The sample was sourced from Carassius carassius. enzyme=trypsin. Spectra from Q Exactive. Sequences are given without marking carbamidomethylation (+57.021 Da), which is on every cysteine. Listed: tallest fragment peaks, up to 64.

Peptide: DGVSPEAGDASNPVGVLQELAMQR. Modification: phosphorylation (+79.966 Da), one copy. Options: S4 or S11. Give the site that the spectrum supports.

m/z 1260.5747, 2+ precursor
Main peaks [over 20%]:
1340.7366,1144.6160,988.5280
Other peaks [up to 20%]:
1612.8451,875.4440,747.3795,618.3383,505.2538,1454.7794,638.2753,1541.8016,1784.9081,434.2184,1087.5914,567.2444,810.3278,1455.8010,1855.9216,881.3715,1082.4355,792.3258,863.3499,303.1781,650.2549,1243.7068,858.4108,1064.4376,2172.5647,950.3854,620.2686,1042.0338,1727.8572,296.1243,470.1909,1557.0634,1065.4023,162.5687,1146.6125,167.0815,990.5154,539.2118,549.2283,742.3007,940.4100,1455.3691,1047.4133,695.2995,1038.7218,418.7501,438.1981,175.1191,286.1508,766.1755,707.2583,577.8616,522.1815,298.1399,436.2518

The modification is assigned to S4: DGVS[Phospho]PEAGDASNPVGVLQELAMQR. The ions y14 at 1541.8016, y15 at 1612.8451 and y17 at 1784.9081 fit S4 and not S11.

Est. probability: 99%
Marked peaks: {"175.1191": "y1", "286.1508": "y2-NH3", "298.1399": "int. PEA", "303.1781": "y2", "434.2184": "y3", "438.1981": "b5-H3PO4", "470.1909": "int. PEAGD", "505.2538": "y4", "567.2444": "b6-H3PO4", "618.3383": "y5", "638.2753": "b7-H3PO4", "695.2995": "b8-H3PO4", "747.3795": "y6", "810.3278": "b9-H3PO4", "858.4108": "y7-NH3", "875.4440": "y7", "881.3715": "b10-H3PO4", "988.5280": "y8", "1082.4355": "b12-H3PO4", "1087.5914": "y9", "1144.6160": "y10", "1340.7366": "y12", "1454.7794": "y13", "1541.8016": "y14", "1612.8451": "y15", "1727.8572": "y16", "1784.9081": "y17", "1855.9216": "y18"}